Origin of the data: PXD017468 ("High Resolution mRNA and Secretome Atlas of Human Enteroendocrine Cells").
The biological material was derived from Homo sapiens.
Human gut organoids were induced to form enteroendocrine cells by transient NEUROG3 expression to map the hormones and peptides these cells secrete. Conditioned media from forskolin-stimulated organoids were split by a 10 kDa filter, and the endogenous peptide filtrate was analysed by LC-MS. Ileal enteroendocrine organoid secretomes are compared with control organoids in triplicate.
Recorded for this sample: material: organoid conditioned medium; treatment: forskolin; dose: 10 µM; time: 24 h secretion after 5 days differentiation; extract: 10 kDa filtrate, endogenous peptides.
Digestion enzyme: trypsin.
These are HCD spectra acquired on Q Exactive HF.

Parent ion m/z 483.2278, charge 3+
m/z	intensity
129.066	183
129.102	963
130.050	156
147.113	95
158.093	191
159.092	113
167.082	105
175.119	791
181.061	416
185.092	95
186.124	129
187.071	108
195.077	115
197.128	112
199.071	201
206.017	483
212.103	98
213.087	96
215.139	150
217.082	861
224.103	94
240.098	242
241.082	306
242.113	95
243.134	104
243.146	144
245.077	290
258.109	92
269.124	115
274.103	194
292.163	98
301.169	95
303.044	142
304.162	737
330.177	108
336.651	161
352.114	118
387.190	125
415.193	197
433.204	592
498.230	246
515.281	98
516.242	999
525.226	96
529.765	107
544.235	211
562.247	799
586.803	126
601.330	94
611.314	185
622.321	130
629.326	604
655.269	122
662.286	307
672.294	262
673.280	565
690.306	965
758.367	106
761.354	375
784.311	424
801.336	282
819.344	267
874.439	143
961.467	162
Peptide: GGKSGELEQEEER
Estimated confidence: 0.99
PTMs: none
Elemental formula: C57H94N18O26
Theoretical neutral mass: 1446.6587 Da
Explained intensity: 56%
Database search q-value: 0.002
Protein match: Chromogranin-A (CHGA, P10645)
Protein's organism: Homo sapiens
Measured neutral mass: 1446.662 Da
Stretches of unproven order: G1-K3, G5-E6
Fragment assignments:
129.066	183	?
129.102	963	?
130.050	156	?
147.113	95	?
158.093	191	y1-NH3
159.092	113	?
167.082	105	?
175.119	791	y1
181.061	416	?
185.092	95	?
186.124	129	int. GK
187.071	108	int. GE
195.077	115	?
197.128	112	?
199.071	201	?
206.017	483	?
212.103	98	?
213.087	96	?
215.139	150	int. EL-CO
217.082	861	?
224.103	94	?
240.098	242	int. EQ-H2O
241.082	306	?
242.113	95	?
243.134	104	int. EL
243.146	144	b3
245.077	290	?
258.109	92	int. EQ
269.124	115	?
274.103	194	int. SGE
292.163	98	?
301.169	95	?
303.044	142	?
304.162	737	y2
330.177	108	b4
336.651	161	y5-H2O^2+
352.114	118	?
387.190	125	int. SGEL
415.193	197	y3-H2O
433.204	592	y3
498.230	246	b6-H2O
515.281	98	?
516.242	999	b6
525.226	96	?
529.765	107	?
544.235	211	y4-H2O
562.247	799	y4
586.803	126	?
601.330	94	a7
611.314	185	b7-H2O
622.321	130	?
629.326	604	b7
655.269	122	?
662.286	307	?
672.294	262	y5-H2O
673.280	565	y5-NH3
690.306	965	y5
758.367	106	b8
761.354	375	?
784.311	424	?
801.336	282	y6-H2O
819.344	267	y6
874.439	143	?
961.467	162	?